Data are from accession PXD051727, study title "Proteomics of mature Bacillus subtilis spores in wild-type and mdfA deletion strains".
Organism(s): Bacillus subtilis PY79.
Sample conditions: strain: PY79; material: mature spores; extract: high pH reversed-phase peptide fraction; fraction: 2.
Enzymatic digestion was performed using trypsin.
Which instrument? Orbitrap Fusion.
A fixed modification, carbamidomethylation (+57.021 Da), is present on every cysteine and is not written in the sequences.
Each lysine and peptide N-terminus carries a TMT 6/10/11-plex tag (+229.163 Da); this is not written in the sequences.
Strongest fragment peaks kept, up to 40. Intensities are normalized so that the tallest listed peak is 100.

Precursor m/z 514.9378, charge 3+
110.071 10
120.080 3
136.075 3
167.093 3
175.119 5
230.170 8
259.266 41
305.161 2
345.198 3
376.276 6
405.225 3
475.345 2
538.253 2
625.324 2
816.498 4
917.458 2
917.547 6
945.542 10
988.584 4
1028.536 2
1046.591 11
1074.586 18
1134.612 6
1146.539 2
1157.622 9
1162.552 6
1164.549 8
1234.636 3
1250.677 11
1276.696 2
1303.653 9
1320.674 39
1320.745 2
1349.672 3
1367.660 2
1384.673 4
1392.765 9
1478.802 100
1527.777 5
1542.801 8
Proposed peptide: DKNEEM(ox)FR, probability 0.90
Mods: oxidation on M6 | Calculated monoisotopic mass: 1541.7914 Da | Mass error: +0.1 ppm | Explained intensity: 25% | Cleavages seen: 5 of 7 | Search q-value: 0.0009 | Source protein: Leucine dehydrogenase (yqiT, P54531) | Position in protein: 90-97 | Residues whose order the peaks leave open: K2-N3, M6-F7
Fragment ions: [(175.119, "y1 +R"), (345.198, "b1 +D"), (816.498, "b3 +KN"), (945.542, "b4 +E"), (1074.586, "b5 +E"), (305.161, "y2-NH3"), (405.225, "y3-CH4SO"), (1134.612, "y7-CH4SO"), (1157.622, "b6-CH4SO"), (917.547, "a4"), (1046.591, "a5"), (1542.801, "parent"), (120.080, "imm. F"), (230.170, "whole tag")]